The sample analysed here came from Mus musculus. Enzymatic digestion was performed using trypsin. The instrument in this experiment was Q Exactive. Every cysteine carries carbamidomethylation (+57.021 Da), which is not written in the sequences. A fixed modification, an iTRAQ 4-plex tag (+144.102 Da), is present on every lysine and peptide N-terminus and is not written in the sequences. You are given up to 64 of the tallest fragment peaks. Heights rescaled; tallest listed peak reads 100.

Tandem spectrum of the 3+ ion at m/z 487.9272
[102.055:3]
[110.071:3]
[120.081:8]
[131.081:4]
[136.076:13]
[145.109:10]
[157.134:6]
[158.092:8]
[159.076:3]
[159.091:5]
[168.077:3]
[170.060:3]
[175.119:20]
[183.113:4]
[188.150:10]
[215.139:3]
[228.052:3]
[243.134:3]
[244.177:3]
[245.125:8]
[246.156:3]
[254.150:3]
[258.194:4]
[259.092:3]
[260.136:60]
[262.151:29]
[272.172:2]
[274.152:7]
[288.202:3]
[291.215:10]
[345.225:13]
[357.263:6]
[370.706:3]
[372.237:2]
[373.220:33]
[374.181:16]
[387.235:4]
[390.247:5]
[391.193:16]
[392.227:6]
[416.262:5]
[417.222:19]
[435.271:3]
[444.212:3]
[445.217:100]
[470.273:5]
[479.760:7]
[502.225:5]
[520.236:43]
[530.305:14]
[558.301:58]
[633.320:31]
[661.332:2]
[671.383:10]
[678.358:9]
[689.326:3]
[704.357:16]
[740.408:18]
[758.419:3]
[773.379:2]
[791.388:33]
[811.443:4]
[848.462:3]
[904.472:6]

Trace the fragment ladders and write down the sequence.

Taking the precursor at m/z 487.9272 with its charge of 3+, we get a neutral mass of 1460.760 Da.

The y series is read from the C-terminus and starts from water plus a proton (19.018):
y1 175.119: +156.101 = R
y2 262.151: +87.032 = S
y3 391.193: +129.042 = E
y4 520.236: +129.043 = E
y5 633.320: +113.084 = L/I
y6 704.357: +71.037 = A
y7 791.388: +87.031 = S
y8 904.472: +113.084 = L/I
Mass difference, last y ion to MH+: 557.30 = residues left unassigned

Here is the b series, read from the N-terminus and starting from a proton (1.007):
b1 260.136: +259.129 = D with the terminal +144.10
b2 374.181: +114.045 = N
b3 445.217: +71.036 = A
b4 558.301: +113.084 = L/I
b5 671.383: +113.082 = L/I
b6 758.419: +87.036 = S

Record: peptide DNALLSAIEESR, matched; mass 1460.759 Da, calculated. Note that the steps do not separate L from I.

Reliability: confident, 99%
Matched peaks: Imm-E = 102.055; int. SA-CO = 131.081; tag ion = 145.109; y1-NH3 = 158.092; int. SA = 159.076; y1 = 175.119; int. IE-CO = 215.139; int. IE = 243.134; y2-NH3 = 245.125; int. EE = 259.092; b1 = 260.136; y2 = 262.151; b2 = 374.181; y3 = 391.193; a3 = 417.222; b3 = 445.217; y4-H2O = 502.225; y4 = 520.236; a4 = 530.305; b4 = 558.301; y5 = 633.320; b5 = 671.383; y6 = 704.357; b6-H2O = 740.408; b6 = 758.419; y7-H2O = 773.379; y7 = 791.388; b7-H2O = 811.443; y8 = 904.472